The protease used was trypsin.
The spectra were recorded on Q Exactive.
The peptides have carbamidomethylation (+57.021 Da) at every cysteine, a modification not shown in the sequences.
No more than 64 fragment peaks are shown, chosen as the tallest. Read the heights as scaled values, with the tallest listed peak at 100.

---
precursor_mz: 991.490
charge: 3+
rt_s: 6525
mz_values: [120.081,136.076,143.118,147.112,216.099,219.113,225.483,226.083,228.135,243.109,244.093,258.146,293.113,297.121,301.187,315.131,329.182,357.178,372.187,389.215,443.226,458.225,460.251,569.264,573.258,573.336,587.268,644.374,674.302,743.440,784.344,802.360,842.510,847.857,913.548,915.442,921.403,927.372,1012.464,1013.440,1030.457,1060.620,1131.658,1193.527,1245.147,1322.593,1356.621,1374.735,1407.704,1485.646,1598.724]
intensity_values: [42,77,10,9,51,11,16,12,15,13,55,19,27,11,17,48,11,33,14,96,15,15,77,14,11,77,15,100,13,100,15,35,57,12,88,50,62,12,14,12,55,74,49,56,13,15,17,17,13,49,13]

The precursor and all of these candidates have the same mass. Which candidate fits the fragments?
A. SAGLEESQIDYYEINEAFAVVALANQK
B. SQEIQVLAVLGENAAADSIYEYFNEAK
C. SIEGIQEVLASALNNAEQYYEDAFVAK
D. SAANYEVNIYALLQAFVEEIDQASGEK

Option A.

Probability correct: 99%
Assigned peaks: 120.081 imm(F), 136.076 imm(Y), 147.112 y1, 216.099 b3, 219.113 int AF, 226.083 int NE-H2O, 228.135 int IN, 243.109 int NQ, 244.093 int NE, 258.146 y2-NH3, 293.113 int YE, 297.121 int NEA-H2O, 301.187 a4, 315.131 int NEA, 329.182 b4, 357.178 int QID, 372.187 y3-NH3, 389.215 y3, 443.226 y4-NH3, 458.225 b5, 460.251 y4, 569.264 b6-H2O, 573.336 y5, 587.268 b6, 644.374 y6, 674.302 b7, 743.440 y7, 784.344 b8-H2O, 802.360 b8, 842.510 y8, 913.548 y9, 915.442 b9, 1012.464 b10-H2O, 1013.440 b10-NH3, 1060.620 y10, 1131.658 y11, 1193.527 b11, 1374.735 y13, 1407.704 y25 2+, 1485.646 b13, 1598.724 b14